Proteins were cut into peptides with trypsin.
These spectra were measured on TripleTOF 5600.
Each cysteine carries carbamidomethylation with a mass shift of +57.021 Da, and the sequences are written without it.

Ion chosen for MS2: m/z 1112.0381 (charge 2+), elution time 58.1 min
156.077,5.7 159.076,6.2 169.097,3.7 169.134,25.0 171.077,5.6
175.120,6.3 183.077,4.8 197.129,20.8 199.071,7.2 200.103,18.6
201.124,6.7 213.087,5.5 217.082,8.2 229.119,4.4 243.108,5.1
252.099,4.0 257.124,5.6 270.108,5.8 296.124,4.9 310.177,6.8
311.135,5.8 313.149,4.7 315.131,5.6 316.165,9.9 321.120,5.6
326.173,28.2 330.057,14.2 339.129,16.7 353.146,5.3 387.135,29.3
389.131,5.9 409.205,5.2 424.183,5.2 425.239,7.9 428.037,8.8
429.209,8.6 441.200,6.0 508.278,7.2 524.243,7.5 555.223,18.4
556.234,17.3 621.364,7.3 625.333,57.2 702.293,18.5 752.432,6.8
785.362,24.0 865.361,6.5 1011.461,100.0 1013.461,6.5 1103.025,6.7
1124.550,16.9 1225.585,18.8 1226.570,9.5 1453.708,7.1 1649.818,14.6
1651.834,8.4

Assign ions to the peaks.
310.177 = y2+ +YK, 625.333 = y5+ +PAF, 785.362 = y6+ +C, 1011.461 = y8+ +PE, 1124.550 = y9+ +L, 1225.585 = y10+ +T, 1453.708 = y12+ +EV, 1649.818 = y14+ +PV, 200.103 = b2+ +AQ, 257.124 = b3+ +G, 183.077 = b2-NH3+, 556.234 = b6-H2O+, 1103.025 = p-H2O++, 159.076 = internal-GT, 169.097 = internal-PA, 169.134 = internal-PV-CO, 197.129 = internal-PV, 199.071 = internal-SE-H2O, 201.124 = internal-VT, 217.082 = internal-SE, 229.119 = internal-VE, 316.165 = internal-PAF, 326.173 = internal-EPV, 387.135 = internal-PEC, 425.239 = internal-PVEV, 555.223 = internal-PECPA, 702.293 = internal-PECPAF

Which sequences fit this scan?
AQGTSEPVEVTLPECPAFYK (secure)

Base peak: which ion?
Identity of m/z 1011.461: y8+ - the last 8 residues (PECPAFYK), charge 1+.

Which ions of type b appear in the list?
b2 and b3.

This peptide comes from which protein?
Inositol 2-dehydrogenase (iolG, A6THJ2), residues 317 to 336.